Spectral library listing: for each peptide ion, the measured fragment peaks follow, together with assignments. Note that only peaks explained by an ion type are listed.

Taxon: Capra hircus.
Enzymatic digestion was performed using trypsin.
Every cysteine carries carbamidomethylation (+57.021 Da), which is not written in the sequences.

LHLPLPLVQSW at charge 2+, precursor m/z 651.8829
- m/z=70.066, I=0.116 imm P
- m/z=72.081, I=0.654 imm V
- m/z=101.070, I=0.064 imm Q
- m/z=159.089, I=0.079 imm W
- m/z=183.148, I=0.095 LP-CO internal
- m/z=198.086, I=0.159 QS-H2O internal
- m/z=205.098, I=0.735 y1
- m/z=211.142, I=0.153 LP internal
- m/z=216.096, I=0.221 QS internal
- m/z=223.152, I=0.066 a2
- m/z=228.131, I=0.214 VQ internal
- m/z=251.150, I=0.422 b2
- m/z=292.128, I=1.000 y2
- m/z=346.216, I=0.066 b3-H2O
- m/z=364.227, I=0.380 b3
- m/z=402.175, I=0.238 y3-H2O
- m/z=420.183, I=0.106 y3
- m/z=438.271, I=0.120 PLVQ internal
- m/z=442.282, I=0.116 b8++
- m/z=506.319, I=0.062 b9++
- m/z=574.366, I=0.235 b5
- m/z=729.386, I=0.162 y6
- m/z=784.501, I=0.172 b7
- m/z=883.570, I=0.259 b8
- m/z=1011.620, I=0.106 b9
- m/z=1098.668, I=0.067 b10
Confidence: 99%